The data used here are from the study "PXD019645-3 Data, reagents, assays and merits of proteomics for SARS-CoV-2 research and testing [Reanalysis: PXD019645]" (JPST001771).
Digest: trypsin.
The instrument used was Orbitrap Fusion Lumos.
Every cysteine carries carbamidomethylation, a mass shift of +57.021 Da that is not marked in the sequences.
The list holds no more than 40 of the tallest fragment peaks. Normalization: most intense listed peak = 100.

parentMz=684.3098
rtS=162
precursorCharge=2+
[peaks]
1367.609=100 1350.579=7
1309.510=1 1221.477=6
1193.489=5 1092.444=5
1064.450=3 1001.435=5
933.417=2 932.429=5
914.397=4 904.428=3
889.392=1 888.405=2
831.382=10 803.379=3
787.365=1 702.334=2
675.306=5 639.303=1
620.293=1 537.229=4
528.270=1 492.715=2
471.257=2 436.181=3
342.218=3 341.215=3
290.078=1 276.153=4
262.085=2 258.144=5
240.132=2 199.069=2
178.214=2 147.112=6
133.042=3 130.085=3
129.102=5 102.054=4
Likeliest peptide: RIEESSETCEK, firm
Modifications: only the fixed ones
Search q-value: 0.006
Observed mass: 1366.605 Da
Peaks accounted for: b7 831.382; y1 147.112; b10 1221.477; y1-H2O 129.102; b8 932.429; b9 1092.444; precursor-H2O^2+ 675.306; y10-H2O 1193.489; y2-H2O 258.144; b8-H2O 914.397; y2 276.153; imm(E) 102.054; y4 537.229; y1-NH3 130.085; imm(C(cam)) 133.042; a7 803.379; y3 436.181; a8 904.428; b6 702.334; b4 528.270